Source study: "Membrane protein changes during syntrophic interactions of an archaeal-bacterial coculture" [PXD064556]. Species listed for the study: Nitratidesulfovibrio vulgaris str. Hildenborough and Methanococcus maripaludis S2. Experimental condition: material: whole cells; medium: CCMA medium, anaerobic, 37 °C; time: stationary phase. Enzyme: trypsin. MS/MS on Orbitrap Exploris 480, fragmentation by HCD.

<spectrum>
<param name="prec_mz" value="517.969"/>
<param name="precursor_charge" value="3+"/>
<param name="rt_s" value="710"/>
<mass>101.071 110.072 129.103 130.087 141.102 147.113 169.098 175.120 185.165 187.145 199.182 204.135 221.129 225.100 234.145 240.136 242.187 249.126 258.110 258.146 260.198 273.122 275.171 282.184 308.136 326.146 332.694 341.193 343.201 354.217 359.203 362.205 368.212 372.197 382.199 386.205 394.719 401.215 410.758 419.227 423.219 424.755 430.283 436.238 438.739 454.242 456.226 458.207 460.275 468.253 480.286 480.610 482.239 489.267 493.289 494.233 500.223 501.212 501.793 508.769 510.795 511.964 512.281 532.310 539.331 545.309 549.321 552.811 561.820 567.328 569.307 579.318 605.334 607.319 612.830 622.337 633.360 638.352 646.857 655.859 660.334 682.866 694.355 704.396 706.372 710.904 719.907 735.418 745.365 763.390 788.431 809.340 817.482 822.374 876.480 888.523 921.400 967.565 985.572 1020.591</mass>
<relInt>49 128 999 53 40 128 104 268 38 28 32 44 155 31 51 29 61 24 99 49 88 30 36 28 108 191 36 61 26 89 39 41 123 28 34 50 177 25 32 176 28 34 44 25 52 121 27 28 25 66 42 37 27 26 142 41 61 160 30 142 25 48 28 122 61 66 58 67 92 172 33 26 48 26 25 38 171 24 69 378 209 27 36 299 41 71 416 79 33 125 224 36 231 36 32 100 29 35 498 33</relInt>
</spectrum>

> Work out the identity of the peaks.
147.113  y1
275.171  y2
362.205  y3
419.227  y4
532.310  y5
633.360  y6
704.396  y7
817.482  y8
888.523  y9
985.572  y10
493.289  y10++
561.820  y11++
605.334  y12++
655.859  y13++
719.907  y14++
242.187  b2
567.328  b5
332.694  b6++
735.418  b7
368.212  b7++
424.755  b8++
460.275  b9++
1020.591  b10
510.795  b10++
129.103  y1-H2O
130.087  y1-NH3
258.146  y2-NH3
401.215  y4-H2O
967.565  y10-H2O
552.811  y11-H2O++
646.857  y13-H2O++
710.904  y14-H2O++
549.321  b5-H2O
359.203  b7-H2O++
501.793  b10-H2O++
539.331  a5
511.964  precursor-H2O+++
141.102  internal PA-CO
169.098  internal PA
225.100  internal SH
273.122  internal GSQ
282.184  internal PAI
308.136  internal TSH-H2O
326.146  internal TSH
343.201  internal ATLG
386.205  internal LGSQ
454.242  internal KTSH
101.071  Imm-Q
110.072  Imm-H

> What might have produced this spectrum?
1. IKTSHPAIATLGSQK, 99%

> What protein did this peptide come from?
Methenyltetrahydromethanopterin cyclohydrolase (mch, Q6LY02, Methanococcus maripaludis), residues 82 to 96.

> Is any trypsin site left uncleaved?
After K2; 1 in total.